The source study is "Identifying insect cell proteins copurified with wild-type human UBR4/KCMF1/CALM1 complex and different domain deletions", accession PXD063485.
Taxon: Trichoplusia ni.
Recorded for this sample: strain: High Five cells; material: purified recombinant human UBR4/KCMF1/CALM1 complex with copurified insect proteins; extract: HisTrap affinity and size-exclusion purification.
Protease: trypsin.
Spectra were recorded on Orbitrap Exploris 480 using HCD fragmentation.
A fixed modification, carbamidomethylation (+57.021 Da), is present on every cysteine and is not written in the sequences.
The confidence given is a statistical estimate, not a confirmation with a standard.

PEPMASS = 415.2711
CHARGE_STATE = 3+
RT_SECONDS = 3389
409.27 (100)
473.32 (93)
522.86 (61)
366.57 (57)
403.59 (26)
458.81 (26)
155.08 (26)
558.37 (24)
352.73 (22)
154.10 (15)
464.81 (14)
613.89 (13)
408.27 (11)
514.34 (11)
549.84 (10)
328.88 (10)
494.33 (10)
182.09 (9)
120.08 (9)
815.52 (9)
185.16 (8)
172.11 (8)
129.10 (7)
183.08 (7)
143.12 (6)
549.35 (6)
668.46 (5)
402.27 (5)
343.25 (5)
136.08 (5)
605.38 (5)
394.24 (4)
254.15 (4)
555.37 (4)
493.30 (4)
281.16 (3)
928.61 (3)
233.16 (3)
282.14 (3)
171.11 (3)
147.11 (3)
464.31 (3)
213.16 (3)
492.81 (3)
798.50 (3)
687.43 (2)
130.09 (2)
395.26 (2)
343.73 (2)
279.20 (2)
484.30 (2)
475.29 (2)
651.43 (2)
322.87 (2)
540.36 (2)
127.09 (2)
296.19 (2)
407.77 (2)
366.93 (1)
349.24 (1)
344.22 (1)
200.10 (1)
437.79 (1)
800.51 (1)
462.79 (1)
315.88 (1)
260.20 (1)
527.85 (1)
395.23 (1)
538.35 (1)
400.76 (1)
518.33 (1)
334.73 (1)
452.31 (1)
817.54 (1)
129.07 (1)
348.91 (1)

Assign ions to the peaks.
147.11 y1 +K, 260.20 y2 +I, 343.25 y5^2 +LRR, 473.32 y7^2 +IF, 315.88 y7^3, 522.86 y8^2 +V, 348.91 y8^3, 558.37 y9^2 +A, 200.10 b2 +QA, 492.81 b8^2, 549.35 b9^2 +I, 129.10 y1-18, 130.09 y1-17, 555.37 y4-17, 668.46 y5-17, 334.73 y5-17^2, 815.52 y6-17, 408.27 y6-17^2, 928.61 y7-17, 464.81 y7-17^2, 514.34 y8-17^2, 182.09 b2-18, 183.08 b2-17, 281.16 b3-18, 282.14 b3-17, 394.24 b4-18, 395.23 b4-17, 484.30 b8-17^2, 172.11 a2, 409.27 precursor-18^3, 143.12 internal AV-28, 171.11 internal AV, 185.16 internal VI-28, 213.16 internal VI, 120.08 Imm-F

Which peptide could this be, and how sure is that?
QAVIFLRRIK - 99%